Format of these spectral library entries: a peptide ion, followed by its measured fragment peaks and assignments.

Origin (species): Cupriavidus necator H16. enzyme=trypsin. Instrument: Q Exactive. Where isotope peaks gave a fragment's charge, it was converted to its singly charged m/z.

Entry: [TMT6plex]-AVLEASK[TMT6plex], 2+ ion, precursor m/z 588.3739
- 173.151 → 4.0
- 175.120 → 1.2
- 186.154 → 3.5
- 188.161 → 1.1
- 229.168 → 1.0
- 230.172 → 35.3 "intact tag"
- 273.214 → 8.9 "a1"
- 301.209 → 24.0 "b1"
- 315.261 → 1.1
- 343.256 → 2.0
- 372.283 → 5.3 "a2"
- 376.278 → 6.9 "y1"
- 400.278 → 15.5 "b2"
- 414.293 → 2.5
- 463.310 → 7.4 "y2"
- 485.367 → 1.5 "a3"
- 489.327 → 1.3
- 513.362 → 7.9 "b3"
- 534.348 → 9.9 "y3"
- 614.414 → 1.7 "a4"
- 642.405 → 11.1 "b4"
- 645.379 → 1.3 "y4-H2O"
- 663.390 → 8.6 "y4"
- 713.442 → 5.6 "b5"
- 776.474 → 10.3 "y5"
- 800.475 → 2.5 "b6"
- 818.486 → 2.3
- 875.543 → 7.0 "y6"
- 946.581 → 4.8
- 1003.609 → 2.8
- 1020.624 → 42.1
- 1157.738 → 1.5
- 1175.746 → 100.0 "prec"
How sure: firm, 99%

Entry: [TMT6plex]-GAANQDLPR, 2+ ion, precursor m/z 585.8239
- 101.072 → 3.1 "Q immonium"
- 102.056 → 1.4
- 110.072 → 5.6
- 112.088 → 5.5 "R-NH3 immonium"
- 113.072 → 1.8
- 115.087 → 4.6
- 116.071 → 2.5
- 120.082 → 3.8
- 136.076 → 2.8
- 138.056 → 1.4
- 140.083 → 4.5
- 141.103 → 1.4
- 143.082 → 1.4
- 143.119 → 2.0
- 155.127 → 2.3
- 156.124 → 1.7
- 157.109 → 1.4 "y1-H2O"
- 158.093 → 5.8 "y1-NH3"
- 159.114 → 1.2
- 165.078 → 3.4
- 168.078 → 1.7
- 169.098 → 2.6
- 173.150 → 5.7
- 175.120 → 22.1 "y1"
- 183.088 → 3.6
- 183.150 → 4.4
- 186.088 → 1.4
- 186.154 → 5.0
- 199.073 → 1.3
- 211.145 → 3.0
- 212.140 → 2.9
- 226.119 → 1.4
- 230.152 → 1.5
- 230.171 → 34.6 "intact tag"
- 244.094 → 2.2
- 245.115 → 1.2
- 247.198 → 1.5
- 255.146 → 20.3 "y2-NH3"
- 259.198 → 1.7 "a1"
- 272.159 → 3.3
- 272.173 → 13.7 "y2"
- 280.673 → 2.6
- 287.193 → 4.4 "b1"
- 301.209 → 2.4
- 330.235 → 3.4 "a2"
- 344.184 → 2.0
- 344.214 → 3.7
- 358.230 → 10.0 "b2"
- 359.214 → 2.8
- 361.266 → 2.3
- 368.231 → 2.3 "y3-NH3"
- 376.277 → 6.8
- 376.676 → 2.8
- 383.247 → 3.8
- 385.257 → 39.6 "y3"
- 401.273 → 2.5 "a3"
- 429.268 → 8.8 "b3"
- 445.262 → 1.4
- 446.295 → 1.3
- 463.310 → 1.5
- 469.300 → 1.2
- 472.234 → 1.3
- 487.309 → 4.7
- 506.283 → 2.3
- 515.316 → 1.2 "a4"
- 528.795 → 1.8
- 543.310 → 7.7 "b4"
- 546.310 → 1.8
- 558.384 → 1.6
- 560.288 → 1.3
- 560.338 → 1.7
- 562.828 → 1.5
- 569.291 → 1.9
- 577.312 → 3.8 "prec-NH3 2+"
- 577.823 → 1.3
- 626.372 → 1.5
- 632.280 → 1.2
- 635.324 → 4.7
- 640.327 → 1.2
- 643.373 → 1.9 "a5"
- 671.368 → 2.9 "b5"
- 714.409 → 2.5
- 727.419 → 1.8
- 733.490 → 1.7
- 742.386 → 1.6 "y6"
- 748.448 → 1.4
- 769.368 → 2.3 "b6-NH3"
- 786.396 → 44.3 "b6"
- 813.420 → 2.8 "y7"
- 871.492 → 2.0 "a7"
- 884.460 → 1.6 "y8"
- 887.610 → 4.4
- 899.480 → 6.9 "b7"
- 941.484 → 6.0
- 942.542 → 2.2
- 998.506 → 6.1
- 1015.526 → 49.0
- 1017.543 → 11.0
- 1151.656 → 1.2
- 1170.650 → 100.0 "prec"
How sure: firm, 99%